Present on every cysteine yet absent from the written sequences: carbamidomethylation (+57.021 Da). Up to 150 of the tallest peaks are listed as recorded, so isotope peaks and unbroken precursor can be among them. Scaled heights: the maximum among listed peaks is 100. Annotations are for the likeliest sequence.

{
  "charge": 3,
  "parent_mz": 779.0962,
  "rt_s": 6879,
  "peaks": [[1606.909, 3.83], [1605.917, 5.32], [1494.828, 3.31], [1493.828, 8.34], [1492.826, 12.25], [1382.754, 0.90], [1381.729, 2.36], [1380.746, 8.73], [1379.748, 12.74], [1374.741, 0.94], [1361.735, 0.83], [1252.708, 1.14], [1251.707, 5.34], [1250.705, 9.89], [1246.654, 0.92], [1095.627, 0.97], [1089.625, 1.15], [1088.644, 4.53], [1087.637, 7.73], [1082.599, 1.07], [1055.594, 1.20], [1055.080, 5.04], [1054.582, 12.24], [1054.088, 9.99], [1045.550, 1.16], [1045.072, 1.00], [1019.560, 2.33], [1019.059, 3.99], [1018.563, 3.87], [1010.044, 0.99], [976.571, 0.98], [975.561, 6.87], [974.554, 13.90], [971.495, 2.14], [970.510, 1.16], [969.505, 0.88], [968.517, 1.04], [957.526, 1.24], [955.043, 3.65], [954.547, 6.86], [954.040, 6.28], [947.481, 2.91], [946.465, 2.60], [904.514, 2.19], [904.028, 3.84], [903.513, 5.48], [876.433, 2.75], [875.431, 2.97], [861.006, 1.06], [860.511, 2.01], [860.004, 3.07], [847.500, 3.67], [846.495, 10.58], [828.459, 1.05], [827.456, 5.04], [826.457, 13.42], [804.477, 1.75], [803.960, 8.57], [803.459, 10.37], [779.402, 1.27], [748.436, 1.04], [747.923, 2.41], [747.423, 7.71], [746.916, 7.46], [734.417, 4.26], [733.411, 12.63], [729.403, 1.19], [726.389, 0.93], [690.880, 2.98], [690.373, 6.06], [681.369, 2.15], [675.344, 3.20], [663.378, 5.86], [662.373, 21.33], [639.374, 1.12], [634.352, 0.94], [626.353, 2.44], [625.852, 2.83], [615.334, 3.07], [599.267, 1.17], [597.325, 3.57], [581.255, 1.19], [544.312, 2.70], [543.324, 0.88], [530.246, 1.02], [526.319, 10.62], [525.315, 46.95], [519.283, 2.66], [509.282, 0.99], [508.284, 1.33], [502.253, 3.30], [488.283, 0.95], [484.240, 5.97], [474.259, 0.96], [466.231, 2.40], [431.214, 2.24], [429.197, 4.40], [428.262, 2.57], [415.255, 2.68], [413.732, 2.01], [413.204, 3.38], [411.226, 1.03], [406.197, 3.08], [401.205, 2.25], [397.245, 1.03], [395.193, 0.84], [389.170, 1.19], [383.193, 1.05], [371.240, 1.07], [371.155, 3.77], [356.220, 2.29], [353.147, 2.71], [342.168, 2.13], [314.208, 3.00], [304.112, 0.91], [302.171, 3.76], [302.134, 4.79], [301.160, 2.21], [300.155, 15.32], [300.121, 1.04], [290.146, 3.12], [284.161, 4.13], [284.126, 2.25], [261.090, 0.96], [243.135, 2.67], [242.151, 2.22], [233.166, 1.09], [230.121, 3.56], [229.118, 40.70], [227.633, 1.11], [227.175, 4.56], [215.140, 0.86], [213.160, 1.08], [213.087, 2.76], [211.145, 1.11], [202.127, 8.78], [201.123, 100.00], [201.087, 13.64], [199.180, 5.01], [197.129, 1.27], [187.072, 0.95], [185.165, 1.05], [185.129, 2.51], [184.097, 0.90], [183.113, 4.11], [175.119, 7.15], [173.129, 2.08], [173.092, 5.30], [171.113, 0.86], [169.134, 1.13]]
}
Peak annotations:
mz,ion
201.123,a2
525.315,y5
229.118,b2
662.373,y6
300.155,b3
974.554,y9
201.087,int(AE)
1379.748,y12
733.411,y7
1492.826,y13
1054.582,y19 2+ M+1
526.319,y5 M+1
846.495,y8
803.459,y14 2+
1054.088,y19 2+
1250.705,y11
202.127,a2 M+1
1380.746,y12 M+1
803.960,y14 2+ M+1
1493.828,y13 M+1
1087.637,y10
747.423,y13 2+ M+1
746.916,y13 2+
175.119,y1
975.561,y9 M+1
954.547,y17 2+ M+1
954.040,y17 2+
690.373,y12 2+
663.378,y6 M+1
903.513,y16 2+
1251.707,y11 M+1
1605.917,y14
173.092,int(AE-CO)
1055.080,y19 2+ M+2
199.180,int(II-CO)
302.134,int(AET)
227.175,int(II)
1088.644,y10 M+1
429.197,b4
734.417,y7 M+1
284.161,int(TSI-H2O)
1019.059,y18 2+ M+1
1018.563,y18 2+
1606.909,y14 M+1
302.171,int(TSI)
847.500,y8 M+1
955.043,y17 2+ M+2
230.121,b2 M+1
1494.828,y13 M+2
502.253,a5
406.197,int(IEY)
860.004,y15 2+
314.208,int(SII)
690.880,y12 2+ M+1
625.852,y11 2+
415.255,int(TSII)
243.135,int(IE)
519.283,int(IIEY)
428.262,y4
185.129,int(IA)
626.353,y11 2+ M+1
747.923,y13 2+ M+2
1019.560,y18 2+ M+2
356.220,int(IIE)
401.205,a4
284.126,int(AET-H2O)
431.214,int(ETSI)
242.151,int(LQ)
301.160,b3 M+1
681.369,y12-H2O 2+
860.511,y15 2+ M+1
508.284,y5-NH3
197.129,int(PV)
957.526,y9-NH3
389.170,int(AETS)
599.267,b6-H2O
1252.708,y11 M+2
169.134,int(PV-CO)
371.240,y3
861.006,y15 2+ M+2
530.246,b5
1045.072,y19-H2O 2+
1010.044,y18-NH3 2+
976.571,y9 M+2
215.140,int(IE-CO)
Proposed peptide: DIAETSIIIEYLQLAHPGPVR - 0.99
Elemental formula: C106H171N27O32
Calculated mass: 2334.2583 Da
Precursor mass error: +3.6 ppm
Explained intensity: 83%
Bonds covered: 18 of 20
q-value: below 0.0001
Measured neutral mass: 2334.267 Da
Stretches of unproven order: D1-I2, P19-V20
Probable co-eluting peptide: EMLPLCEAEGIGVIPWSPLAR, charge 3, m/z 780.07; its peaks: b2 261.090, y5 543.324, y6 729.403, y7 826.457, y10 1095.627

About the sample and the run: Biological source: Myxococcus xanthus DK 1622. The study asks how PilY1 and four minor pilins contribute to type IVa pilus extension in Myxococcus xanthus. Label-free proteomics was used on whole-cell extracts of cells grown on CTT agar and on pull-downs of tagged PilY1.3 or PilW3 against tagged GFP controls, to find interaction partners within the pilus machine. Experimental condition: strain: DK1622 derivative. Protease: trypsin. Spectrometer: Q Exactive.